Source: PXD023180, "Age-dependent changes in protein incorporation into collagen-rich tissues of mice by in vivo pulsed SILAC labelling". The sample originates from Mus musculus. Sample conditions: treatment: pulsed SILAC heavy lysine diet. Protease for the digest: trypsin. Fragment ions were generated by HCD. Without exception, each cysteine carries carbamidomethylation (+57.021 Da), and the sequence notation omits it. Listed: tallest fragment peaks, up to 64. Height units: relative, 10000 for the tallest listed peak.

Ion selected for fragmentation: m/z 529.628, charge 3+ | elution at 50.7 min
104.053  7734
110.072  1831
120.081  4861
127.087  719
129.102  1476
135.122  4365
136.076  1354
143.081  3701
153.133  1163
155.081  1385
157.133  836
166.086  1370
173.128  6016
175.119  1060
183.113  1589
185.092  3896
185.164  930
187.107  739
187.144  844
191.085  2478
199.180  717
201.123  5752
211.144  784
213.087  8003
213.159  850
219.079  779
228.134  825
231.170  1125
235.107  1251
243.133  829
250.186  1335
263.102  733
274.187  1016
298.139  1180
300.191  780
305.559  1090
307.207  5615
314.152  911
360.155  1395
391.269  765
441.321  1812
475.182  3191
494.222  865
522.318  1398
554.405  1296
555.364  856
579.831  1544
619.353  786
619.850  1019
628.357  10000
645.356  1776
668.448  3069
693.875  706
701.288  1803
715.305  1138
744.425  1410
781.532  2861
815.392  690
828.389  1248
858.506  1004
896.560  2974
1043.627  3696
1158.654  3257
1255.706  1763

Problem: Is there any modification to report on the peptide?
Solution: Yes, modified as follows: a heavy SILAC label on K11 and a heavy SILAC label on K14.

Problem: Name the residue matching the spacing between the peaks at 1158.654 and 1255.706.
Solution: Peak-to-peak difference 97.052; matches proline (P), residue mass 97.053.

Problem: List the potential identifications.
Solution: {"ISMPDFDLNLK[+6.0201]GPK[+6.0201]": "99%"}

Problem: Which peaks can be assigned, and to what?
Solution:
104.053,imm(M)
120.081,imm(F)
127.087,internal-GP-CO
135.122,y1-H2O
153.133,y1
155.081,internal-GP
173.128,a2
183.113,b2-H2O
185.092,internal-PD-CO
191.085,internal-SM-CO
201.123,b2
213.087,internal-PD
219.079,internal-SM
228.134,internal-LN
235.107,internal-DF-CO
250.186,y2
263.102,internal-DF
307.207,y3
314.152,b3-H2O
360.155,internal-PDF
391.269,y7++
441.321,y4
475.182,internal-PDFD
522.318,y9++
554.405,y5
579.831,y10++
619.353,y11-H2O++
619.850,y11-NH3++
628.357,y11++
668.448,y6
693.875,y12++
781.532,y7
896.560,y8
1043.627,y9
1158.654,y10
1255.706,y11

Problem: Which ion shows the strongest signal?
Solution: The peak at m/z 628.357 is the ion y11++, which here means the last 11 residues (PDFDLNLKGPK), charge 2+.